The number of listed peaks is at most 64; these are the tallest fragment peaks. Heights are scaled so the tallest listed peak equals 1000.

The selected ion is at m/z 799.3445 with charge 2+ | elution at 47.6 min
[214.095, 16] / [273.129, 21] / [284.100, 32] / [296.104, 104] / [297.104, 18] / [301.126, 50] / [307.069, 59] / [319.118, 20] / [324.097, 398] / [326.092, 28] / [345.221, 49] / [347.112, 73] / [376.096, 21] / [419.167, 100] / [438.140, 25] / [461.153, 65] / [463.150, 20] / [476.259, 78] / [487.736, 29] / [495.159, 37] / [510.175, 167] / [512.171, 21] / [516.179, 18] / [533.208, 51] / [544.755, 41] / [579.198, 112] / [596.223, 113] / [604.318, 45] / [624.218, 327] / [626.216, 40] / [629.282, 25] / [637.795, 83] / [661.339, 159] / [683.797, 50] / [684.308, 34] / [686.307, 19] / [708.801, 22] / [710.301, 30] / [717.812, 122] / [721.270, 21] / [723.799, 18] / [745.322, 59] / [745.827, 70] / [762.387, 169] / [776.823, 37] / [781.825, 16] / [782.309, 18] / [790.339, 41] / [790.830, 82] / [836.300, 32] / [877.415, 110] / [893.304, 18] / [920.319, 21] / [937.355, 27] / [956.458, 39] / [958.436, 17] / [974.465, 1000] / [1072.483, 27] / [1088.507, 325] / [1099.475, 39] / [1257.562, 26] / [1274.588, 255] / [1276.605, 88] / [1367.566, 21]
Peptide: YC[+57.0215]WNPDTGQMLGR
Match probability: 99%
Next best: -
Modified residues: carbamidomethylation on C2 | Molecular formula: C68H100N20O21S2 | Calculated monoisotopic mass: 1596.6813 Da | Precursor mass error: -4.3 ppm | Explained intensity: 77% | Source protein: Potassium-transporting ATPase subunit beta (ATP4B, P51164) | Residues the ladder does not order: L11-R13
Peak assignments:
ion	m/z
y9	974.465
b2	324.097
b4	624.218
y10	1088.507
y11	1274.588
y7	762.387
b3	510.175
y6	661.339
y12^2+	717.812
a4	596.223
y8	877.415
a2	296.104
y11^2+	637.795
prec-17^2+	790.830
y4	476.259
int. C[+57.0215]W	347.112
int. C[+57.0215]WN	461.153
int. WN	301.126
y3	345.221
y5	604.318
y10^2+	544.755
prec-18^2+	790.339
y9-18	956.458
b6	836.300
y9^2+	487.736
y11-17	1257.562
y11-17^2+	629.282
y12-18^2+	708.801
b7-17	920.319
b5	721.270
int. C[+57.0215]W-28	319.118

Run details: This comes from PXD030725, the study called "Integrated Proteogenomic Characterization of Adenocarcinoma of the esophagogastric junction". Organism of origin: Homo sapiens. Conditions of this sample: material: esophagogastric junction tissue. Proteolytic enzyme: trypsin. Instrument for these spectra: autoflex.